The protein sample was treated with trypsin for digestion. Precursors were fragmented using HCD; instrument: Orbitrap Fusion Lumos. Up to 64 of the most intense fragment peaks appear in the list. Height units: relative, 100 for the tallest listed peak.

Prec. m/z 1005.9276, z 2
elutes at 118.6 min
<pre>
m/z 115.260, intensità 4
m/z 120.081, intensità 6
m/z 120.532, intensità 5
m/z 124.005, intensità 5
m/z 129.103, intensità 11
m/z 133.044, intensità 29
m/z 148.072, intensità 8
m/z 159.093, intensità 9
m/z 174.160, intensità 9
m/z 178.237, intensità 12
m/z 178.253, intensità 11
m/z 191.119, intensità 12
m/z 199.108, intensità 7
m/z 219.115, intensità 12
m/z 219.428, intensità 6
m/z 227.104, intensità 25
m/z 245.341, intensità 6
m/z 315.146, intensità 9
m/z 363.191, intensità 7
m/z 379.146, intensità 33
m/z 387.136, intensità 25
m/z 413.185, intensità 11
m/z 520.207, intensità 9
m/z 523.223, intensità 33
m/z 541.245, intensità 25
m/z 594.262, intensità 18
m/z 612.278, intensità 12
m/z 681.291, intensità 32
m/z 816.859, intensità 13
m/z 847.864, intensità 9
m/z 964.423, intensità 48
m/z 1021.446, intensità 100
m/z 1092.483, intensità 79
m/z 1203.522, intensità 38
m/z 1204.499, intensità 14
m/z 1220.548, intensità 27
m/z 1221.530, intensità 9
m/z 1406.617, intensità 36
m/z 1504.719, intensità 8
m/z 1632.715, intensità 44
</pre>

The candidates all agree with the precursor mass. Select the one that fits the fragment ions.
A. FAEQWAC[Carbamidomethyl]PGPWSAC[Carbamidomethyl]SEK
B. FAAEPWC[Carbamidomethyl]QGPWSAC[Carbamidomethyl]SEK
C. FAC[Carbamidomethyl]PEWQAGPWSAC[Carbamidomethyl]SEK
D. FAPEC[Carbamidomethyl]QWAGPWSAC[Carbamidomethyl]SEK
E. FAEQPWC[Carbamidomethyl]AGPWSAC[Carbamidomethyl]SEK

Pick C, FAC[Carbamidomethyl]PEWQAGPWSAC[Carbamidomethyl]SEK. The number of matched b and y ions is 7 for A, 7 for B, 13 for C, 9 for D and 8 for E.

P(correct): 99%
Peak annotations: 1021.446 y9, 1092.483 y10, 964.423 y8, 1632.715 y14, 1203.522 y11-NH3, 1406.617 y12, 379.146 b3, 523.223 y4, 681.291 y6, 133.044 immonium C(cam), 1220.548 y11, 541.245 internal PEWQ, 387.136 internal C[Carbamidomethyl]PE, 227.104 internal PE, 594.262 y5, 816.859 y14 2+, 612.278 internal PEWQA, 219.115 b2, 191.119 a2, 413.185 internal PEW, 129.103 y1-H2O, 159.093 immonium W, 315.146 internal WQ, 199.108 internal PE-CO, 363.191 y3, 120.081 immonium F